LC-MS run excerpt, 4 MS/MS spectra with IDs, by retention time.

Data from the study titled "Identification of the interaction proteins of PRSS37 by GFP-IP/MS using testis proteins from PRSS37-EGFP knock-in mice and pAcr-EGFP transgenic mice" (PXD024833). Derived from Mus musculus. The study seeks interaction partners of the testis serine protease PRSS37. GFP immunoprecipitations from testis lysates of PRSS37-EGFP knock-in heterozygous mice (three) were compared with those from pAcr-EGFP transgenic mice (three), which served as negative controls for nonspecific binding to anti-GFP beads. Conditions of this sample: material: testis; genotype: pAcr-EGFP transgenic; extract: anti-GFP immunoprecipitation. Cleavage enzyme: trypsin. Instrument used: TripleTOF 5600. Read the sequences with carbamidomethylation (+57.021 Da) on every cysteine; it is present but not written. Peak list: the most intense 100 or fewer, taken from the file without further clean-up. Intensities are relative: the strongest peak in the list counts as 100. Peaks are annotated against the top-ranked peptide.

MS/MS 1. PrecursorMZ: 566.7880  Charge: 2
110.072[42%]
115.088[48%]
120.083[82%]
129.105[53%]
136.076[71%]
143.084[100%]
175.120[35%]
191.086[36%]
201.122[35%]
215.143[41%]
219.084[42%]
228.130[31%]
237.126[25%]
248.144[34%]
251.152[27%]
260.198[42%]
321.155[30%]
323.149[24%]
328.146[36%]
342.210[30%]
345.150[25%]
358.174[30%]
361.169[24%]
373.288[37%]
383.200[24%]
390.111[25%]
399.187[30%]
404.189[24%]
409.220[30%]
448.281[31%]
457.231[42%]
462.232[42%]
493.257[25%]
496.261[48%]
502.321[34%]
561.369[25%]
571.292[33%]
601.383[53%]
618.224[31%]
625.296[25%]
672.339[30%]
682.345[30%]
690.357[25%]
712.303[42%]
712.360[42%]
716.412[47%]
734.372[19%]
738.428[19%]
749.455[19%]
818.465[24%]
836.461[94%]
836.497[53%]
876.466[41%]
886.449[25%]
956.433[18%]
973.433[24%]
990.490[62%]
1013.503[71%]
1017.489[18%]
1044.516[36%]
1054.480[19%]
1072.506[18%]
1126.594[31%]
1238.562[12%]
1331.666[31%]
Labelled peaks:
ion	m/z
y2	260.198
y3	373.288
y4	502.321
y5	601.383
y6	716.412
y7	876.466
y8	990.490
y9-NH3	1044.516
a2	115.088
ID: AANCDVELLK - 0.99

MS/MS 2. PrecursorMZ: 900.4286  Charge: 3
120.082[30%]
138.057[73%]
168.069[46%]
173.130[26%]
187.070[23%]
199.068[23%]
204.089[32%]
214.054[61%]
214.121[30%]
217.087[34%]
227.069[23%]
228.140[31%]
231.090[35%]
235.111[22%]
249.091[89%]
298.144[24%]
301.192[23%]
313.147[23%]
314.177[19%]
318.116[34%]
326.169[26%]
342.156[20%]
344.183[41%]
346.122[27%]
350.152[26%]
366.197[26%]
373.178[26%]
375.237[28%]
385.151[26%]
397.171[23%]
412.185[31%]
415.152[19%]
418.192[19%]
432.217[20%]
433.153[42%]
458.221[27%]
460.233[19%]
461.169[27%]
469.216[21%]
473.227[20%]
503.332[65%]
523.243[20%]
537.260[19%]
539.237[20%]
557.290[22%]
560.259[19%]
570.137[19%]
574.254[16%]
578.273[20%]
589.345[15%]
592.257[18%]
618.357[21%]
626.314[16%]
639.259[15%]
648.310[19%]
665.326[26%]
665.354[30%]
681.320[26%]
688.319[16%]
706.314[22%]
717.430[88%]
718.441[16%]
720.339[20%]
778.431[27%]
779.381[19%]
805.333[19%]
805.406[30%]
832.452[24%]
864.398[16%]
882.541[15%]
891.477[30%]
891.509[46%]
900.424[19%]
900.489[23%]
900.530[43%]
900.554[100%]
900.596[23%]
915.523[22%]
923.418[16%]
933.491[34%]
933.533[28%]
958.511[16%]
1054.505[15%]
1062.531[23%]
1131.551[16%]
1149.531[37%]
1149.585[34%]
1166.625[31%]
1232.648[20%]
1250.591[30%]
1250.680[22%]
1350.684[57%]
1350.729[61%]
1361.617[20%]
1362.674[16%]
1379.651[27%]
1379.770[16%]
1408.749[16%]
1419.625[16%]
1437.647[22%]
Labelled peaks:
ion	m/z
y4	503.332
y5	618.357
y6	717.430
y7	832.452
y8	933.491
y9	1062.531
y10	1149.585
y12	1379.651
y19 2+	1054.505
b2	249.091
b5	592.257
b6	706.314
y10-H2O	1131.551
y12-H2O 2+	681.320
b4-H2O	461.169
b5-H2O	574.254
precursor 3+	900.424
internal TEL-H2O	326.169
internal TEL	344.183
internal ETD	346.122
internal TELN	458.221
ID: TM(ox)TELNVESIGEETSETDVDSIRK - 0.90

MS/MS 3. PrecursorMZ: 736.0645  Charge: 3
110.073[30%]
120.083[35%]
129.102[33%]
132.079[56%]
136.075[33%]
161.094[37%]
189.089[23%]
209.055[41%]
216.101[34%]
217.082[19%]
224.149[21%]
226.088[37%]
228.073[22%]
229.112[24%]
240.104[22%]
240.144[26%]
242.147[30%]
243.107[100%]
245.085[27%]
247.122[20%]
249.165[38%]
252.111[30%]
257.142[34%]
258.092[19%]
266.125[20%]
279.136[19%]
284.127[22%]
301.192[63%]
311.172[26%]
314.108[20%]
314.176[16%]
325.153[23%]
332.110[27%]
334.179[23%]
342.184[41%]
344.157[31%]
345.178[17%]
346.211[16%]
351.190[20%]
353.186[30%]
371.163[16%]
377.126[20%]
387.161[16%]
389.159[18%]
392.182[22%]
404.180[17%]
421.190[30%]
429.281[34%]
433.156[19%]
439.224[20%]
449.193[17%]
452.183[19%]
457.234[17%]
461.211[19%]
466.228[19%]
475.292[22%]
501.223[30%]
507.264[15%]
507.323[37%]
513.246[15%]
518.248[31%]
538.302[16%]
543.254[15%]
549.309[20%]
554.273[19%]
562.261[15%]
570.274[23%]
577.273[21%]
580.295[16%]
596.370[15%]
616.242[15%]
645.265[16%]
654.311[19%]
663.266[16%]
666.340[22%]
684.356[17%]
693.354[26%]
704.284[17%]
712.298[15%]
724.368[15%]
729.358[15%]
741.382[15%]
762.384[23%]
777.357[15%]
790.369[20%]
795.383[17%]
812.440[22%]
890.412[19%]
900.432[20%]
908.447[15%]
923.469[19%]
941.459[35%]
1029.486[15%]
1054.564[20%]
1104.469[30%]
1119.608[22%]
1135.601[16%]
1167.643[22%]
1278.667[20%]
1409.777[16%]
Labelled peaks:
ion	m/z
y4	475.292
y6	741.382
y7	812.440
y8	941.459
y9	1054.564
y10	1167.643
b2	243.107
b3	342.184
b16 2+	923.469
y1-H2O	129.102
y6-NH3	724.368
y11-NH3	1278.667
b3-NH3	325.153
b10-NH3	1135.601
immonium H	110.073
ID: NQVLSQQLQLLEAEHNTLK - 0.99

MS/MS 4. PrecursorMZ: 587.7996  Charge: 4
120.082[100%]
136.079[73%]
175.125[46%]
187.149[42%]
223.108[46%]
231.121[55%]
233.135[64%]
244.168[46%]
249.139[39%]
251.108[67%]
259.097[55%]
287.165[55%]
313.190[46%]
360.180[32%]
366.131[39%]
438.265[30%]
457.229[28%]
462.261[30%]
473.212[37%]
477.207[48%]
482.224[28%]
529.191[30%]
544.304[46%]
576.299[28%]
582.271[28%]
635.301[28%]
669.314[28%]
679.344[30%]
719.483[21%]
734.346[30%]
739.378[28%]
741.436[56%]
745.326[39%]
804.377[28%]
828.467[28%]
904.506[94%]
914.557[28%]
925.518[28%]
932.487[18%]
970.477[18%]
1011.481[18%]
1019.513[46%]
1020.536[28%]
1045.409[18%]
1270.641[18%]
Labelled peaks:
ion	m/z
y2	244.168
y4	438.265
y6	741.436
y7	904.506
y8	1019.513
b8	932.487
b13 2+	804.377
internal SYD	366.131
internal SYDY	529.191
internal DYFR	582.271
immonium F	120.082
ID: AKPYTLEEFSYDYFRPPPK - 0.90